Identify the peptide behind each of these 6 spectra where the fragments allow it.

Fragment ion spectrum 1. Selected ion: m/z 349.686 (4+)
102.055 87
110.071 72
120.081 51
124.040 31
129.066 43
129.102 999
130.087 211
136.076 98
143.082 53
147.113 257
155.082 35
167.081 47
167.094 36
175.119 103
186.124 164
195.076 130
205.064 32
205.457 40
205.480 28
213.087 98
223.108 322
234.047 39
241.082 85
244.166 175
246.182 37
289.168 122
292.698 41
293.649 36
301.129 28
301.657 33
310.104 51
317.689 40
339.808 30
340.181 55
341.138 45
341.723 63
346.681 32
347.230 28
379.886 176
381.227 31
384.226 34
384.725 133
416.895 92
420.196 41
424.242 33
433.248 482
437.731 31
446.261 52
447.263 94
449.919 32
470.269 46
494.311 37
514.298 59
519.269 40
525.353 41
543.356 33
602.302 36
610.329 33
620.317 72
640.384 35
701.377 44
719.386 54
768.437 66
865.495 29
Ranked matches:
  EESGKPGAH(cam)VTVK	favoured
Precursor neutral mass: 1394.715 Da
Annotation:
102.055 87 a1
110.071 72 imm. H
120.081 51 ?
124.040 31 ?
129.066 43 ?
129.102 999 y1-H2O
130.087 211 y1-NH3
136.076 98 ?
143.082 53 ?
147.113 257 y1
155.082 35 ?
167.081 47 ?
167.094 36 ?
175.119 103 ?
186.124 164 ?
195.076 130 ?
205.064 32 ?
205.457 40 ?
205.480 28 ?
213.087 98 ?
223.108 322 ?
234.047 39 ?
241.082 85 b2-H2O
244.166 175 ?
246.182 37 y2
289.168 122 y8+++
292.698 41 ?
293.649 36 ?
301.129 28 ?
301.657 33 ?
310.104 51 ?
317.689 40 ?
339.808 30 ?
340.181 55 ?
341.138 45 ?
341.723 63 ?
346.681 32 ?
347.230 28 y3
379.886 176 y11+++
381.227 31 ?
384.226 34 ?
384.725 133 y7++
416.895 92 ?
420.196 41 ?
424.242 33 y8-H2O++
433.248 482 y8++
437.731 31 ?
446.261 52 ?
447.263 94 ?
449.919 32 ?
470.269 46 ?
494.311 37 ?
514.298 59 ?
519.269 40 PGAH(cam)V internal
525.353 41 ?
543.356 33 ?
602.302 36 ?
610.329 33 ?
620.317 72 PGAH(cam)VT internal
640.384 35 y5
701.377 44 ?
719.386 54 ?
768.437 66 y7
865.495 29 y8

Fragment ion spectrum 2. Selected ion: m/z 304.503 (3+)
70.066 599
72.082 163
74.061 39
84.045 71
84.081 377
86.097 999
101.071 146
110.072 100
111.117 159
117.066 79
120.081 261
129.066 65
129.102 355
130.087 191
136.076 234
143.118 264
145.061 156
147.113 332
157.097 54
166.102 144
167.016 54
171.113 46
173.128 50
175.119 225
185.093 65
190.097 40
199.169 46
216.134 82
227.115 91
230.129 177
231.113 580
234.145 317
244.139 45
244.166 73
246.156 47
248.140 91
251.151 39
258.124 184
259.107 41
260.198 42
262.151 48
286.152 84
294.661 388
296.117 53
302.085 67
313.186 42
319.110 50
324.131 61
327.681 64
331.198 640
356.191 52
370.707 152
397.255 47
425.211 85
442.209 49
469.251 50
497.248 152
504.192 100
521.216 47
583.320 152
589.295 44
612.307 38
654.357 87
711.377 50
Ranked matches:
  LSGAGEHLK	probable
Precursor neutral mass: 910.487 Da
Stretches of unproven order: L1-S2, G5-E6
Annotation:
70.066 599 ?
72.082 163 ?
74.061 39 y1++
84.045 71 imm. E-H2O
84.081 377 imm. K-NH3
86.097 999 imm. L/I
101.071 146 ?
110.072 100 imm. H
111.117 159 ?
117.066 79 ?
120.081 261 ?
129.066 65 ?
129.102 355 y1-H2O
130.087 191 y1-NH3
136.076 234 ?
143.118 264 ?
145.061 156 ?
147.113 332 y1
157.097 54 ?
166.102 144 ?
167.016 54 ?
171.113 46 ?
173.128 50 a2
175.119 225 ?
185.093 65 ?
190.097 40 ?
199.169 46 ?
216.134 82 ?
227.115 91 ?
230.129 177 ?
231.113 580 ?
234.145 317 ?
244.139 45 ?
244.166 73 ?
246.156 47 ?
248.140 91 ?
251.151 39 ?
258.124 184 ?
259.107 41 ?
260.198 42 y2
262.151 48 ?
286.152 84 ?
294.661 388 ?
296.117 53 ?
302.085 67 ?
313.186 42 ?
319.110 50 ?
324.131 61 GEH internal
327.681 64 y6++
331.198 640 ?
356.191 52 y7++
370.707 152 ?
397.255 47 y3
425.211 85 ?
442.209 49 ?
469.251 50 ?
497.248 152 ?
504.192 100 ?
521.216 47 ?
583.320 152 y5
589.295 44 ?
612.307 38 ?
654.357 87 y6
711.377 50 y7

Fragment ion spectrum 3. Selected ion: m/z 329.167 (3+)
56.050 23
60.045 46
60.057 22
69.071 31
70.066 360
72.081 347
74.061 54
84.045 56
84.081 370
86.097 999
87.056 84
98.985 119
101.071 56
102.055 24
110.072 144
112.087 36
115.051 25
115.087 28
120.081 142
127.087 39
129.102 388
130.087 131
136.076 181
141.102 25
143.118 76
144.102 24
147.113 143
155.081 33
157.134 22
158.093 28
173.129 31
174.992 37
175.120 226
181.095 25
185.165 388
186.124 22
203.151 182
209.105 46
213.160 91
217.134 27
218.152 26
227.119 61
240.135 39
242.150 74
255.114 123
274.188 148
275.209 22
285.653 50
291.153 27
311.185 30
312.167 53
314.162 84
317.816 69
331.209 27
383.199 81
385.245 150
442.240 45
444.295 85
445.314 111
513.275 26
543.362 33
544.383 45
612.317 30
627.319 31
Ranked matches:
  NPFGGASHAK	favoured
Precursor neutral mass: 984.479 Da
Annotation:
56.050 23 ?
60.045 46 imm. S
60.057 22 ?
69.071 31 ?
70.066 360 imm. P
72.081 347 ?
74.061 54 y1++
84.045 56 ?
84.081 370 imm. K-NH3
86.097 999 ?
87.056 84 a1
98.985 119 ?
101.071 56 ?
102.055 24 ?
110.072 144 imm. H
112.087 36 ?
115.051 25 ?
115.087 28 ?
120.081 142 imm. F
127.087 39 ?
129.102 388 y1-H2O
130.087 131 y1-NH3
136.076 181 ?
141.102 25 ?
143.118 76 ?
144.102 24 ?
147.113 143 y1
155.081 33 ?
157.134 22 ?
158.093 28 ?
173.129 31 ?
174.992 37 ?
175.120 226 ?
181.095 25 ?
185.165 388 ?
186.124 22 ?
203.151 182 ?
209.105 46 ?
213.160 91 ?
217.134 27 ?
218.152 26 y2
227.119 61 ?
240.135 39 ?
242.150 74 ?
255.114 123 ?
274.188 148 ?
275.209 22 ?
285.653 50 y6++
291.153 27 y9+++
311.185 30 ?
312.167 53 ?
314.162 84 y7++
317.816 69 ?
331.209 27 ?
383.199 81 ?
385.245 150 ?
442.240 45 y4
444.295 85 ?
445.314 111 ?
513.275 26 y5
543.362 33 ?
544.383 45 ?
612.317 30 ?
627.319 31 y7

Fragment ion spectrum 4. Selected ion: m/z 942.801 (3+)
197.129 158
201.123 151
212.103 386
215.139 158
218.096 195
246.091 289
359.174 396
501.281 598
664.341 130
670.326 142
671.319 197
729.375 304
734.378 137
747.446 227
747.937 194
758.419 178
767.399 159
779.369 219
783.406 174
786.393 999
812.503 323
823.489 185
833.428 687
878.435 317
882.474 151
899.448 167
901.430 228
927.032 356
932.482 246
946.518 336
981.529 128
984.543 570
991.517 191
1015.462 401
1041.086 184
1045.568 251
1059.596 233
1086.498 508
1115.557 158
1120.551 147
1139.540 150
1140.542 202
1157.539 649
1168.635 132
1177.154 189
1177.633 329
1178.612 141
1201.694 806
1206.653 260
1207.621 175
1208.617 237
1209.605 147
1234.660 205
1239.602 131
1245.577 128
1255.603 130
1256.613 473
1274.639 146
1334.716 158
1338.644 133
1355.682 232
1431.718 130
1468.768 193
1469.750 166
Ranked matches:
  NMITGTAPLDGC(pam)ILVVAANDGPMPQTR	favoured
Precursor neutral mass: 2825.381 Da
Annotation:
197.129 158 ?
201.123 151 ?
212.103 386 ?
215.139 158 ?
218.096 195 a2
246.091 289 b2
359.174 396 b3
501.281 598 y4
664.341 130 ?
670.326 142 PLDGC(pam)I internal
671.319 197 b7-H2O
729.375 304 y6
734.378 137 ?
747.446 227 ?
747.937 194 ?
758.419 178 ?
767.399 159 ?
779.369 219 ?
783.406 174 ?
786.393 999 b8
812.503 323 ?
823.489 185 ?
833.428 687 ?
878.435 317 y16++
882.474 151 ?
899.448 167 b9
901.430 228 y8
927.032 356 ?
932.482 246 ?
946.518 336 ?
981.529 128 ?
984.543 570 ?
991.517 191 ?
1015.462 401 y9
1041.086 184 ?
1045.568 251 ?
1059.596 233 ?
1086.498 508 y10
1115.557 158 ?
1120.551 147 ?
1139.540 150 y11-H2O
1140.542 202 y11-H2O M+1
1157.539 649 y11
1168.635 132 ?
1177.154 189 ?
1177.633 329 ?
1178.612 141 ?
1201.694 806 ?
1206.653 260 ?
1207.621 175 ?
1208.617 237 ?
1209.605 147 ?
1234.660 205 ?
1239.602 131 y12-NH3
1245.577 128 b12
1255.603 130 ?
1256.613 473 y12
1274.639 146 ?
1334.716 158 ?
1338.644 133 y13-NH3
1355.682 232 y13
1431.718 130 ?
1468.768 193 y14
1469.750 166 ?

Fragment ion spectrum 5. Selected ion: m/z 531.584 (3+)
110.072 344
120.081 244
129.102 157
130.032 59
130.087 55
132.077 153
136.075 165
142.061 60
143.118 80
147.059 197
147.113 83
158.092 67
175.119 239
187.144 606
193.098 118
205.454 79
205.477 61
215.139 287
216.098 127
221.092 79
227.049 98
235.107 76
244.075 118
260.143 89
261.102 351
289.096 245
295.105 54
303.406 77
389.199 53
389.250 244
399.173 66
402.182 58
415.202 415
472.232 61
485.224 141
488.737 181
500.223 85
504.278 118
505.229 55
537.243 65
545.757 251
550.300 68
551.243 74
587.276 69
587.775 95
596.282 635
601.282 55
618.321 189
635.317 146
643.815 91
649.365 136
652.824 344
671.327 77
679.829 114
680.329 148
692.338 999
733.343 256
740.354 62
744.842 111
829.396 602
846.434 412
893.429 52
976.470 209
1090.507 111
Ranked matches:
  NC(pam)LTNFHGMDLTR	favoured
Precursor neutral mass: 1591.730 Da
Annotation:
110.072 344 imm. H
120.081 244 imm. F
129.102 157 ?
130.032 59 ?
130.087 55 ?
132.077 153 ?
136.075 165 ?
142.061 60 ?
143.118 80 ?
147.059 197 ?
147.113 83 ?
158.092 67 y1-NH3
175.119 239 y1
187.144 606 LT-CO internal
193.098 118 ?
205.454 79 ?
205.477 61 ?
215.139 287 LT internal
216.098 127 TN internal
221.092 79 ?
227.049 98 ?
235.107 76 ?
244.075 118 ?
260.143 89 ?
261.102 351 a2
289.096 245 b2
295.105 54 ?
303.406 77 ?
389.199 53 ?
389.250 244 y3
399.173 66 ?
402.182 58 b3
415.202 415 y7++
472.232 61 ?
485.224 141 ?
488.737 181 y8++
500.223 85 TNFH internal
504.278 118 y4
505.229 55 ?
537.243 65 y9-NH3++
545.757 251 y9++
550.300 68 ?
551.243 74 ?
587.276 69 y10-H2O++
587.775 95 y10-NH3++
596.282 635 y10++
601.282 55 ?
618.321 189 ?
635.317 146 y5
643.815 91 y11-H2O++
649.365 136 ?
652.824 344 y11++
671.327 77 ?
679.829 114 ?
680.329 148 ?
692.338 999 y6
733.343 256 ?
740.354 62 ?
744.842 111 ?
829.396 602 y7
846.434 412 ?
893.429 52 ?
976.470 209 y8
1090.507 111 y9

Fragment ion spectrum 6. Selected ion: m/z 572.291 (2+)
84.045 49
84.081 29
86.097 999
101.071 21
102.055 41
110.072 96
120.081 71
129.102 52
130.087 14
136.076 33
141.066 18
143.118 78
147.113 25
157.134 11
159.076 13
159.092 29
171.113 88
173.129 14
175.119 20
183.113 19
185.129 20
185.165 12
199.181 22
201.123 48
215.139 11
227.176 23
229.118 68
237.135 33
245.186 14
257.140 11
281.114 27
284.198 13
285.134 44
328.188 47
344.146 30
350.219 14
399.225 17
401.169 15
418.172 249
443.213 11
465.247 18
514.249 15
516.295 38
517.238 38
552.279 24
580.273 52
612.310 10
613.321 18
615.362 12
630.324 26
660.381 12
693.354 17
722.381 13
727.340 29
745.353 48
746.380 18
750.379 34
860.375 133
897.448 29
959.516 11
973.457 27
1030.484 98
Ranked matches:
  LGIDDLVHFD	secure
Protein match: ATP-dependent RNA helicase DHX15 (DHX15, O43143)
Protein's organism: Homo sapiens
Precursor neutral mass: 1142.567 Da
Stretches of unproven order: F9-D10
Annotation:
84.045 49 ?
84.081 29 ?
86.097 999 imm. L/I
101.071 21 ?
102.055 41 ?
110.072 96 imm. H
120.081 71 imm. F
129.102 52 ?
130.087 14 ?
136.076 33 ?
141.066 18 ?
143.118 78 a2
147.113 25 ?
157.134 11 ?
159.076 13 ?
159.092 29 ?
171.113 88 b2
173.129 14 ?
175.119 20 ?
183.113 19 ?
185.129 20 ?
185.165 12 ?
199.181 22 ?
201.123 48 ID-CO internal
215.139 11 ?
227.176 23 ?
229.118 68 ID internal
237.135 33 VH internal
245.186 14 ?
257.140 11 HF-CO internal
281.114 27 y2
284.198 13 b3
285.134 44 HF internal
328.188 47 DLV internal
344.146 30 IDD internal
350.219 14 LVH internal
399.225 17 b4
401.169 15 GIDD internal
418.172 249 y3
443.213 11 DDLV internal
465.247 18 DLVH internal
514.249 15 b5
516.295 38 ?
517.238 38 y4
552.279 24 ?
580.273 52 ?
612.310 10 y5-H2O
613.321 18 ?
615.362 12 ?
630.324 26 y5
660.381 12 ?
693.354 17 ?
722.381 13 ?
727.340 29 y6-H2O
745.353 48 y6
746.380 18 ?
750.379 34 ?
860.375 133 y7
897.448 29 ?
959.516 11 ?
973.457 27 y8
1030.484 98 y9

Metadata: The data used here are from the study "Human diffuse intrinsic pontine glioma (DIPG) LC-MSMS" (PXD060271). The biological material was derived from Homo sapiens. The sample: material: cells; extract: anti-Flag immunoprecipitation. The digesting enzyme was trypsin. Spectra were recorded on Q Exactive HF using HCD fragmentation.